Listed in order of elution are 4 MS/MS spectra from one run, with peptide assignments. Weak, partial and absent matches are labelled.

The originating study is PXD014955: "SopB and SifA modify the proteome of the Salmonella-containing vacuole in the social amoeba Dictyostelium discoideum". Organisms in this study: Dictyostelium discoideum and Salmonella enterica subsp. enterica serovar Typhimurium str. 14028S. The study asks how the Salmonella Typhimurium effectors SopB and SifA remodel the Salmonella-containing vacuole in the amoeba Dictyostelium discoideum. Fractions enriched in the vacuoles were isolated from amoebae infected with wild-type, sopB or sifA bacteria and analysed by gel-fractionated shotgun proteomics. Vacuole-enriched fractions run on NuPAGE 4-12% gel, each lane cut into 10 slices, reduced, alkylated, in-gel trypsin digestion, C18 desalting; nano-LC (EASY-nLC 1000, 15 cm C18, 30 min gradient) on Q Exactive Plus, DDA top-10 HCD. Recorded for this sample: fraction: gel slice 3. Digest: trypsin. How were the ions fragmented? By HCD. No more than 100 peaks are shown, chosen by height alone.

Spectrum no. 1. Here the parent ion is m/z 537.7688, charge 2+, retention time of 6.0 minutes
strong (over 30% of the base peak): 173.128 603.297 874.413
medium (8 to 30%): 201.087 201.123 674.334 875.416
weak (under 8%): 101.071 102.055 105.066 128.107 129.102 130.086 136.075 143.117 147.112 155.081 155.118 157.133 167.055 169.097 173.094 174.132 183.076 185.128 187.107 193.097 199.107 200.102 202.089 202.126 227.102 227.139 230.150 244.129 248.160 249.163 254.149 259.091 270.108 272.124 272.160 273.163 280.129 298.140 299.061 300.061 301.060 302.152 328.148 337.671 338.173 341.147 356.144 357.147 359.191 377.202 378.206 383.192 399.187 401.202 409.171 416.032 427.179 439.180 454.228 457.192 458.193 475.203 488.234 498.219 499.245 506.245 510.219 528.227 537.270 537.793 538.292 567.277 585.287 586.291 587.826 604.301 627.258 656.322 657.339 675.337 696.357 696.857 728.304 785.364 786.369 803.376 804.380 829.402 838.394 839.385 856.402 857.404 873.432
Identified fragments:
173.13	a(2)
874.41	y(8)
603.30	y(5)
201.12	b(2)
674.33	y(6)
875.42	y(8) isotope
201.09	internal AQ(+0.98)
803.38	y(7)
356.14	internal PEE
604.30	y(5) isotope
272.16	b(3)
675.34	y(6) isotope
174.13	a(2) isotope
248.16	y(2)
227.10	internal PE
377.20	y(3)
359.19	y(3)-H2O
272.12	internal AQ(+0.98)A
457.19	internal PEET
785.36	y(7)-H2O
129.10	y(1)-H2O
804.38	y(7) isotope
585.29	y(5)-H2O
147.11	y(1)
427.18	internal Q(+0.98)APE
656.32	y(6)-H2O
506.25	y(4)
302.15	y(5) 2+
856.40	y(8)-H2O
202.13	b(2) isotope
401.20	b(4)
786.37	y(7)-H2O isotope
185.13	internal IA
130.09	y(1)-NH3
254.15	b(3)-H2O
102.06	Imm-E
230.15	y(2)-H2O
337.67	y(6) 2+
157.13	internal IA-CO
298.14	internal Q(+0.98)AP
357.15	internal PEE isotope
586.29	y(5)-H2O isotope
259.09	internal EE
199.11	internal PE-CO
338.17	y(6) 2+ isotope
383.19	b(4)-H2O
202.09	internal AQ(+0.98) isotope
488.23	y(4)-H2O
273.16	b(3) isotope
857.40	y(8)-H2O isotope
169.10	internal AP
458.19	internal PEET isotope
378.21	y(3) isotope
454.23	b(5)-H2O
249.16	y(2) isotope
Match: SIAQ(+0.98)APEETK (99%)
Modifications: deamidation on Q4; Chemical formula: C45H75N11O19; Precursor error: -1.0 ppm; Intensity explained: 86%

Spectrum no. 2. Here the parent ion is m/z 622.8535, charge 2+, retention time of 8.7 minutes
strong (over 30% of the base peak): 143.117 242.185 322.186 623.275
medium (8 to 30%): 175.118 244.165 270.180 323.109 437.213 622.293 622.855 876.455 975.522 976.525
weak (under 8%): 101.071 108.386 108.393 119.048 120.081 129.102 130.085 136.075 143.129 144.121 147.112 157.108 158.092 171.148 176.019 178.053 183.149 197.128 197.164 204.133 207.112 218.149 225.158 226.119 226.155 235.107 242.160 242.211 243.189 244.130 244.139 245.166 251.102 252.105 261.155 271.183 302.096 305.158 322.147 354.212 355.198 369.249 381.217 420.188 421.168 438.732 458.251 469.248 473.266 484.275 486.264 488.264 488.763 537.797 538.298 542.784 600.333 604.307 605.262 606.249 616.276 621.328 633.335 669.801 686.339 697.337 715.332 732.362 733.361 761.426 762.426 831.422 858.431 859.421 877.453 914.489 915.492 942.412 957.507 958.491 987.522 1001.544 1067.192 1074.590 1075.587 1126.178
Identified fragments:
242.19	a(2)
143.12	a(1)
975.52	y(8)
270.18	b(2)
622.86	precursor 2+
976.53	y(8) isotope
876.46	y(7)
244.17	y(2)
129.10	y(1)-H2O
761.43	y(6)
633.34	y(5)
1074.59	y(9)
958.49	y(8)-NH3
243.19	a(2) isotope
537.80	y(9) 2+
147.11	y(1)
488.26	y(8) 2+
486.26	y(4)
877.45	y(7) isotope
120.08	Imm-F
762.43	y(6) isotope
130.09	y(1)-NH3
101.07	Imm-Q
957.51	y(8)-H2O
144.12	a(1) isotope
1075.59	y(9) isotope
226.16	y(2)-H2O
355.20	y(3)-NH3
538.30	y(9) 2+ isotope
369.25	b(3)
271.18	b(2) isotope
484.28	b(4)
859.42	y(7)-NH3
488.76	y(8) 2+ isotope
381.22	y(6) 2+
1001.54	b(8)
244.13	internal DK
354.21	y(3)-H2O
245.17	y(2) isotope
226.12	internal QP
438.73	y(7) 2+
Match: (+57.02)-LVVDKFNQPK (85%) or another sequence or form (15%)
Modifications: carbamidomethylation on the N-terminus; Chemical formula: C57H93N15O16; Precursor error: -0.0 ppm; Intensity explained: 45%

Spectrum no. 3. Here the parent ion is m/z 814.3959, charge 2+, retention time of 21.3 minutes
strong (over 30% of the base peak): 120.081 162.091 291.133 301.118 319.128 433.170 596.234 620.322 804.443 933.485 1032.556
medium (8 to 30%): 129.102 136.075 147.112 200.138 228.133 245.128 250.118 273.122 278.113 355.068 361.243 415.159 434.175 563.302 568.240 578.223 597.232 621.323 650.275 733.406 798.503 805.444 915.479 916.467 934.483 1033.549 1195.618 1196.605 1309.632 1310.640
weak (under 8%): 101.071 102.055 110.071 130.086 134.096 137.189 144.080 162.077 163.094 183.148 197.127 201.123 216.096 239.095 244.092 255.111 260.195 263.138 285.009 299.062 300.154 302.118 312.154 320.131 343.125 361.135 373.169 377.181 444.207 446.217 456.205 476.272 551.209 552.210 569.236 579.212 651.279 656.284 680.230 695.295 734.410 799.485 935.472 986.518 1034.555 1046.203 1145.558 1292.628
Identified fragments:
433.17	b(3)
162.09	a(1)
933.49	y(9)
319.13	b(2)
620.32	y(6)
291.13	a(2)
1032.56	y(10)
804.44	y(8)
596.23	b(4)
120.08	Imm-F
301.12	b(2)-H2O
934.48	y(9) isotope
733.41	y(7)
1195.62	y(11)
250.12	internal NY-CO
568.24	a(4)
129.10	y(1)-H2O
434.18	b(3) isotope
136.08	Imm-Y
915.48	y(9)-H2O
147.11	y(1)
361.24	y(3)
415.16	b(3)-H2O
621.32	y(6) isotope
563.30	y(5)
805.44	y(8) isotope
916.47	y(9)-NH3
578.22	b(4)-H2O
278.11	internal NY
597.23	b(4) isotope
476.27	y(4)
244.09	internal EN
320.13	b(2) isotope
695.30	b(5)
130.09	y(1)-NH3
163.09	a(1) isotope
734.41	y(7) isotope
361.14	internal GSDT
300.15	internal VEA
1292.63	y(12)-NH3
377.18	internal NYV
260.20	y(2)
263.14	internal YV
102.06	Imm-E
216.10	internal EN-CO
373.17	internal LGSD
302.12	b(2)-H2O isotope
Match: (+42.01)-FENYVEALGSDTIK (70%) or another sequence or form (30%)

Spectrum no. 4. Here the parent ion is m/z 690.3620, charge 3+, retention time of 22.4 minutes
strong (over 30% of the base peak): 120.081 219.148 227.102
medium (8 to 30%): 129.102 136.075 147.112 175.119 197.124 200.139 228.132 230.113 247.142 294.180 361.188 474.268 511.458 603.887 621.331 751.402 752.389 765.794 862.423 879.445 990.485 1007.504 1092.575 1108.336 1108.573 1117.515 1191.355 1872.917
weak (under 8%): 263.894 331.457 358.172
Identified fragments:
120.08	Imm-F
219.15	a(2)
227.10	internal PE
751.40	y(6)
294.18	y(2)
247.14	b(2)
129.10	y(1)-H2O
361.19	b(3)
621.33	b(5)
228.13	internal NL
1007.50	y(8)
147.11	y(1)
474.27	b(4)
1108.57	y(9)
879.45	y(7)
990.49	y(8)-NH3
862.42	y(7)-NH3
200.14	internal NL-CO
197.12	y(3) 2+
230.11	internal TQ
358.17	internal TQQ
Match: FVNLFPELTQQTQEVFK isolated at M+1 (99%)
Modifications: none; Chemical formula: C97H146N22O28; Intensity explained: 79%